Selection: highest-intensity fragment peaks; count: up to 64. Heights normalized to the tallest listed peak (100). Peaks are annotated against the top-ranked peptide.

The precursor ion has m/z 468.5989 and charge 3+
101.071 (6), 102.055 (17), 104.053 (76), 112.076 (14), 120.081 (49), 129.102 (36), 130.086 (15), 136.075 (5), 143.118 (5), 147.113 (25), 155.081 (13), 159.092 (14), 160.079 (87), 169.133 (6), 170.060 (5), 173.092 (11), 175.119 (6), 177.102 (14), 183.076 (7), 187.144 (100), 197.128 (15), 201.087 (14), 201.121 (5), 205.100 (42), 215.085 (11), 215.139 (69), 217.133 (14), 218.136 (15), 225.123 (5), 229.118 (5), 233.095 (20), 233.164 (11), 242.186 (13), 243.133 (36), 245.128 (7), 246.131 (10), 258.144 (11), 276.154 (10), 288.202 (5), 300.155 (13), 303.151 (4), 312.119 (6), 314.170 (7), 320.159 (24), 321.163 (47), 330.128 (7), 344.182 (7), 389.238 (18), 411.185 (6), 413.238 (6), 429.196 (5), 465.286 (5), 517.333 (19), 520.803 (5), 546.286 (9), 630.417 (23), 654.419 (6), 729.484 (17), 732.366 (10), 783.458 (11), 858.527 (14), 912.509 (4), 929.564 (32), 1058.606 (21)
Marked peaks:
102.055 → immonium E
104.053 → immonium M
129.102 → y1-H2O+
130.086 → y1-NH3+
147.113 → y1+
205.100 → a2+
215.085 → b2-H2O+
233.095 → b2+
258.144 → y2-H2O+
276.154 → y2+
300.155 → internal AEV
312.119 → internal EAE-H2O
314.170 → internal LEA
330.128 → internal EAE
344.182 → internal TLE
389.238 → y3+
413.238 → internal AEVL
429.196 → internal EAEV
465.286 → y8++
517.333 → y4+
520.803 → y9-H2O++
630.417 → y5+
729.484 → y6+
858.527 → y7+
929.564 → y8+
1058.606 → y9+
Rank 1: MTLEAEVLKLEK
How sure: 0.99
Other candidates: -
Precursor mass error: +0.5 ppm | Intensity explained: 40% | From protein: serine--tRNA ligase (PCOR1329_LOCUS30358, A0ABN9SKM7) | Protein positions: 81-92 | Precursor neutral mass: 1402.775 Da

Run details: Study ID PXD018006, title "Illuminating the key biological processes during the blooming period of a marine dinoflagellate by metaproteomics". The sample under study is from Prorocentrum donghaiense. Digest: trypsin. Precursors were fragmented using HCD; instrument: Q Exactive HF.